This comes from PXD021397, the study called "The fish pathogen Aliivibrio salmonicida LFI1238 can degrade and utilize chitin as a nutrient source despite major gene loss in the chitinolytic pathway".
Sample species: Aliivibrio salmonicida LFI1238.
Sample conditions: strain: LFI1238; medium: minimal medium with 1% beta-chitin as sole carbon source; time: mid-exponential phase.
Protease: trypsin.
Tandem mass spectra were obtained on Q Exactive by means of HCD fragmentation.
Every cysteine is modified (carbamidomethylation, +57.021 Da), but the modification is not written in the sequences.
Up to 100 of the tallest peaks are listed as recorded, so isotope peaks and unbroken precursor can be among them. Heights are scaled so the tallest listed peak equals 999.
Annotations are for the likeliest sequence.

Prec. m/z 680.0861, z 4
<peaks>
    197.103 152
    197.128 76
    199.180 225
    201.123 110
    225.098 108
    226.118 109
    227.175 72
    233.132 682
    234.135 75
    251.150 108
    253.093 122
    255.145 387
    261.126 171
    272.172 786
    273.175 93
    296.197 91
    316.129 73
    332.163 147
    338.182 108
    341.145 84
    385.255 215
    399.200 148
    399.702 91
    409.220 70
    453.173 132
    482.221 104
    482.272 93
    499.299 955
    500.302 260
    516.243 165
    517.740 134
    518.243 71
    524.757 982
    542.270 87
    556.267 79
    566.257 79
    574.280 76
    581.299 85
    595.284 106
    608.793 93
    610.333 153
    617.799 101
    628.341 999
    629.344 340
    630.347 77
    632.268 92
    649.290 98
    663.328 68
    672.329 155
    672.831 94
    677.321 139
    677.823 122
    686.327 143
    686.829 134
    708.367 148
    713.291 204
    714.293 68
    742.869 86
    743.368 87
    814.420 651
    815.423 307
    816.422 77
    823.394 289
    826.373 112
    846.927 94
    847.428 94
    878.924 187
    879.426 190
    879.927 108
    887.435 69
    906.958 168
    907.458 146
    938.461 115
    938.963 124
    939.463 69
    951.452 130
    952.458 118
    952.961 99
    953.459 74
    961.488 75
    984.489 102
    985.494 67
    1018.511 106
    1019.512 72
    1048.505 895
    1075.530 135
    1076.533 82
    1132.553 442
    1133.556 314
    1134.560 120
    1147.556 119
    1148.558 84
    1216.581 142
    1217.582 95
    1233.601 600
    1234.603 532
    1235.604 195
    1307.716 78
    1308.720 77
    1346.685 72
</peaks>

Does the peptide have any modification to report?
Yes. To be listed: oxidation on M1.

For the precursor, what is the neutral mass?
Take the m/z, subtract 1.00728, multiply what remains by 4, and you get 2716.315 Da.

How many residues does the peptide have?
Number of residues: 24.

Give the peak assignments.
272.17 y2, 385.26 y3, 499.30 y4, 628.34 y5, 814.42 y6, 961.49 y7, 1018.51 y8, 1075.53 y9, 1132.55 y10, 1233.60 y11, 1346.69 y12, 261.13 b2, 332.16 b3, 713.29 b6, 826.37 b7, 482.22 b8 2+, 517.74 b9 2+, 1147.56 b10, 574.28 b10 2+, 617.80 b11 2+, 686.33 b12 2+, 742.87 b13 2+, 878.92 b17 2+, 255.15 y2-NH3, 482.27 y4-NH3, 610.33 y5-H2O, 399.20 y6-NH3 2+, 197.13 b2-CH4SO, 649.29 b6-CH4SO, 1216.58 b11-H2O, 608.79 b11-H2O 2+, 677.32 b12-H2O 2+, 233.13 a2, 197.10 internal SH-CO, 201.12 internal IS, 225.10 internal SH, 251.15 internal IH, 253.09 internal HD, 316.13 internal WE, 338.18 internal ISH, 409.22 internal HAIS, 453.17 internal AEHD, 234.14 a2 isotope, 273.18 y2 isotope, 399.70 y6-NH3 2+ isotope, 500.30 y4 isotope, 518.24 b9 2+ isotope, 629.34 y5 isotope, 630.35 y5 2nd isotope, 677.82 b12-H2O 2+ isotope, 686.83 b12 2+ isotope, 714.29 b6 isotope, 743.37 b13 2+ isotope, 815.42 y6 isotope, 816.42 y6 2nd isotope, 879.43 b17 2+ isotope, 879.93 b17 2+ 2nd isotope, 1019.51 y8 isotope, 1076.53 y9 isotope, 1133.56 y10 isotope, 1134.56 y10 2nd isotope, 1148.56 b10 isotope, 1217.58 b11-H2O isotope, 1234.60 y11 isotope, 1235.60 y11 2nd isotope

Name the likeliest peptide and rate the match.
M[+15.9949]IAEHDIHAISHITGGGFWENIPR
Confidence: 0.99